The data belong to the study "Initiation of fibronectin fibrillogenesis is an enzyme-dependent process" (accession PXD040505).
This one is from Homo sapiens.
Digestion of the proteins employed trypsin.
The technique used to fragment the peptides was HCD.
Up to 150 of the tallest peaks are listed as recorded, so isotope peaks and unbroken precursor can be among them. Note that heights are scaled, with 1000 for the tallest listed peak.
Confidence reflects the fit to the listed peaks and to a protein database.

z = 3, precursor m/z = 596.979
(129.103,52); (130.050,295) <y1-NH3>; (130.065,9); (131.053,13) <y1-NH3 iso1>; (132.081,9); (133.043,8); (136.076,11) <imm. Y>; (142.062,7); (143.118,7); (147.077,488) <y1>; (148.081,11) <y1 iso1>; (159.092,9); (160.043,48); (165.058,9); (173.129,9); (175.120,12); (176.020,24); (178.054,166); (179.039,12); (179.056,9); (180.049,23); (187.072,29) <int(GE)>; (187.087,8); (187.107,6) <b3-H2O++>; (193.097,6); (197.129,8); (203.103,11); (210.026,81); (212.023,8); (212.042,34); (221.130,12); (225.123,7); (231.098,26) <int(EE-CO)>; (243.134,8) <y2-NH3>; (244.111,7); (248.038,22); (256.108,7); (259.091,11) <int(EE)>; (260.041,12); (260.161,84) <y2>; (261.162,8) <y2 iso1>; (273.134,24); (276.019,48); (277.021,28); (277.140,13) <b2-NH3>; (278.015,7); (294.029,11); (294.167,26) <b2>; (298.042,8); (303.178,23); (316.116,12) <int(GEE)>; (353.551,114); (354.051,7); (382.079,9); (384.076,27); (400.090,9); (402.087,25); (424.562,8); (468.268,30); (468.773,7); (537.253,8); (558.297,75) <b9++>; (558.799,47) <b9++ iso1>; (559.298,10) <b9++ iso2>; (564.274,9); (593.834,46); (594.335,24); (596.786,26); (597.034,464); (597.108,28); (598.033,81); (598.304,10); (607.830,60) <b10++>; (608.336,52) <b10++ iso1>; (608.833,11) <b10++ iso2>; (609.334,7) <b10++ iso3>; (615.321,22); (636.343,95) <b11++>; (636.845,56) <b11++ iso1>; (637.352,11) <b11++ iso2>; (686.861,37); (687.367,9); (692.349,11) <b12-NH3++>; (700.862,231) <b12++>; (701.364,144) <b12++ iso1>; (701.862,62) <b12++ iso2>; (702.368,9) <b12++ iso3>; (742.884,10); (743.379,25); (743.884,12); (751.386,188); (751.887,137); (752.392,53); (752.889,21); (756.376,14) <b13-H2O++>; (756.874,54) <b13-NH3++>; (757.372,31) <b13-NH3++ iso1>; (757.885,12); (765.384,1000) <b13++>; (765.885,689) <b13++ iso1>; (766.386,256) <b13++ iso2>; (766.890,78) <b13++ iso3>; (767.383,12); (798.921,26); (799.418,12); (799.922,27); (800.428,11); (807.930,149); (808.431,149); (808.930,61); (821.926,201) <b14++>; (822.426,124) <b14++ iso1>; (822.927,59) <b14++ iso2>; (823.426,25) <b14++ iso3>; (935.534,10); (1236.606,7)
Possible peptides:
1. HRPRPYPPNVGEEIQ	99%
Formula: C79H121N25O23 | Intensity explained: 62% | Backbone bonds with an ion: 7 of 14 | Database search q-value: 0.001 | Protein's organism: Homo sapiens